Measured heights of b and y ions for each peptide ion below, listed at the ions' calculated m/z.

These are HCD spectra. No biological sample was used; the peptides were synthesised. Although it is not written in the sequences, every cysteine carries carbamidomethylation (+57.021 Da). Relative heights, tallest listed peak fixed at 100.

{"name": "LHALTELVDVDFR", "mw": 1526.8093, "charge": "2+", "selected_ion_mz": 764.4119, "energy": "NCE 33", "Mz": [175.119, 251.150, 322.187, 435.271, 437.214, 536.283, 651.310, 665.362, 707.870, 750.378, 778.446, 863.462, 992.505, 1093.552, 1206.636, 1277.674], "ab": [6, 65, 100, 5, 2, 11, 4, 4, 6, 5, 2, 6, 7, 15, 14, 25], "annotation": ["y1", "b2", "y2", "b4", "y3", "y4", "y5", "b6", "y12^2+", "y6", "b7", "y7", "y8", "y9", "y10", "y11"]}

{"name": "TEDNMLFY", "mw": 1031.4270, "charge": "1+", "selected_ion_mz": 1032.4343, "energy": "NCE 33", "Mz": [182.081, 231.098, 329.150, 346.124, 460.167, 591.208, 704.292], "ab": [3, 36, 12, 27, 59, 100, 16], "annotation": ["y1", "b2", "y2", "b3", "b4", "b5", "b6"]}

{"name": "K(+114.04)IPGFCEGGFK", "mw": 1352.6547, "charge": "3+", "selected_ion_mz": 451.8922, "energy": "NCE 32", "Mz": [147.113, 294.181, 349.152, 351.203, 356.229, 408.224, 422.687, 453.282, 499.724, 510.303, 537.267, 657.372, 697.297, 817.403, 844.366, 901.387, 998.440], "ab": [34, 17, 11, 17, 32, 78, 3, 4, 100, 33, 70, 16, 81, 2, 29, 76, 22], "annotation": ["y1", "y2", "y6^2+", "y3", "b2", "y4", "y7^2+", "b3", "y9^2+", "b4", "y5", "b5", "y6", "b6", "y7", "y8", "y9"]}

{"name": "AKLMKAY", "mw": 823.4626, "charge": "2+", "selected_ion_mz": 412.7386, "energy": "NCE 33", "Mz": [182.081, 200.139, 253.118, 286.683, 313.173, 313.223, 322.202, 377.220, 381.213, 444.264, 512.254, 572.359, 625.338, 643.396, 753.433], "ab": [64, 52, 13, 2, 7, 18, 2, 24, 90, 100, 39, 9, 49, 3, 6], "annotation": ["y1", "b2", "y2", "b5^2+", "y5^2+", "b3", "b6^2+", "y6^2+", "y3", "b4", "y4", "b5", "y5", "b6", "y6"]}

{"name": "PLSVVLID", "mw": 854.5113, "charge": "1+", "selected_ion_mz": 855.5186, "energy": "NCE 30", "Mz": [211.144, 298.176, 397.245, 496.313, 609.397], "ab": [42, 48, 100, 99, 83], "annotation": ["b2", "b3", "b4", "b5", "b6"]}

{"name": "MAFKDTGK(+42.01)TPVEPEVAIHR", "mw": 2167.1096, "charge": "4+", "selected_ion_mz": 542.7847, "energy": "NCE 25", "Mz": [175.119, 203.085, 248.653, 298.187, 312.178, 350.153, 382.880, 411.235, 416.563, 425.262, 461.229, 473.265, 475.756, 496.299, 511.752, 525.291, 573.817, 595.367, 609.813, 624.341, 656.018, 665.340, 674.334, 679.697, 724.410, 751.344, 821.463, 845.942, 921.450, 950.505, 1022.498, 1049.574, 1146.627], "ab": [4, 15, 4, 6, 6, 1, 31, 39, 7, 7, 15, 1, 6, 16, 21, 2, 100, 11, 5, 29, 23, 5, 9, 21, 1, 2, 40, 2, 11, 12, 10, 2, 4], "annotation": ["y1", "b2", "y4^2+", "y5^2+", "y2", "b3", "y10^3+", "y7^2+", "y11^3+", "y3", "b8^2+", "y12^3+", "y8^2+", "y4", "b9^2+", "y9^2+", "y10^2+", "y5", "b11^2+", "y11^2+", "y17^3+", "b18^3+", "b12^2+", "y18^3+", "y6", "b7", "y7", "y15^2+", "b8", "y8", "b9", "y9", "y10"]}

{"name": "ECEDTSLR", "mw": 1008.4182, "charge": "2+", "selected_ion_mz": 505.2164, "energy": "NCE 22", "Mz": [175.119, 288.203, 290.081, 360.680, 375.235, 419.123, 440.695, 476.283, 534.150, 591.310, 720.352, 880.383], "ab": [18, 27, 22, 5, 81, 3, 14, 58, 2, 91, 100, 2], "annotation": ["y1", "y2", "b2", "y6^2+", "y3", "b3", "y7^2+", "y4", "b4", "y5", "y6", "y7"]}

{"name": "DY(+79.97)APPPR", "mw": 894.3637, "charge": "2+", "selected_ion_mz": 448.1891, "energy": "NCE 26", "Mz": [175.119, 233.642, 272.172, 359.064, 369.224, 430.101, 466.277, 527.154, 537.314, 780.344], "ab": [2, 17, 6, 70, 29, 34, 100, 1, 45, 1], "annotation": ["y1", "y4^2+", "y2", "b2", "y3", "b3", "y4", "b4", "y5", "y6"]}

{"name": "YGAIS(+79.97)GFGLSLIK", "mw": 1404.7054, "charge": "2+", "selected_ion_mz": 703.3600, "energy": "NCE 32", "Mz": [147.113, 221.092, 260.197, 292.129, 373.281, 460.313, 557.799, 630.419, 777.487, 834.508, 1001.507], "ab": [45, 100, 28, 85, 9, 34, 4, 45, 17, 29, 44], "annotation": ["y1", "b2", "y2", "b3", "y3", "y4", "y10^2+", "y6", "y7", "y8", "y9"]}

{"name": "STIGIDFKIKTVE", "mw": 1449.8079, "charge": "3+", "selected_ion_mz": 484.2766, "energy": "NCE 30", "Mz": [148.060, 189.087, 247.129, 348.177, 359.193, 359.229, 432.763, 472.277, 476.271, 490.277, 546.819, 575.329, 587.304, 589.356, 631.871, 682.395, 717.451, 864.519, 979.546, 1092.630, 1149.651], "ab": [21, 41, 14, 3, 1, 4, 31, 1, 15, 16, 13, 100, 1, 22, 71, 4, 19, 10, 17, 2, 5], "annotation": ["y1", "b2", "y2", "y3", "b4", "y6^2+", "y7^2+", "b5", "y4", "y8^2+", "y9^2+", "y10^2+", "b6", "y5", "y11^2+", "y12^2+", "y6", "y7", "y8", "y9", "y10"]}

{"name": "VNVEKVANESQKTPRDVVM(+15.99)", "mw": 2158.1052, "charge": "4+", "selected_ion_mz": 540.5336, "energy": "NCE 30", "Mz": [166.053, 214.119, 265.122, 313.187, 364.190, 417.213, 442.230, 481.260, 492.261, 545.290, 570.325, 573.302, 588.806, 599.315, 616.316, 632.338, 635.318, 649.339, 653.327, 663.854, 665.360, 669.393, 687.353, 710.348, 714.378, 732.371, 745.867, 795.401, 833.419, 859.449, 898.469, 923.970, 948.003, 961.514], "ab": [70, 58, 9, 5, 2, 2, 2, 4, 1, 2, 4, 14, 10, 13, 16, 22, 1, 68, 9, 3, 26, 5, 100, 12, 6, 26, 23, 24, 15, 18, 4, 15, 11, 6], "annotation": ["y1", "b2", "y2", "b3", "y3", "y7^2+", "b4", "y8^2+", "b9^2+", "y9^2+", "b5", "y15^3+", "y10^2+", "b16^3+", "y16^3+", "b17^3+", "y5", "y17^3+", "y11^2+", "b12^2+", "b18^3+", "b6", "y18^3+", "y12^2+", "b13^2+", "y6", "y13^2+", "y14^2+", "y7", "y15^2+", "b16^2+", "y16^2+", "b17^2+", "y8"]}

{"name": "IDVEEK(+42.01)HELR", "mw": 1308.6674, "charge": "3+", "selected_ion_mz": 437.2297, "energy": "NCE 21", "Mz": [229.118, 288.203, 362.709, 417.246, 427.230, 491.751, 541.285, 554.305, 598.799, 724.410, 853.453, 982.495], "ab": [14, 2, 2, 2, 5, 15, 66, 4, 100, 2, 2, 2], "annotation": ["b2", "y2", "y5^2+", "y3", "y6^2+", "y7^2+", "y8^2+", "y4", "y9^2+", "y5", "y6", "y7"]}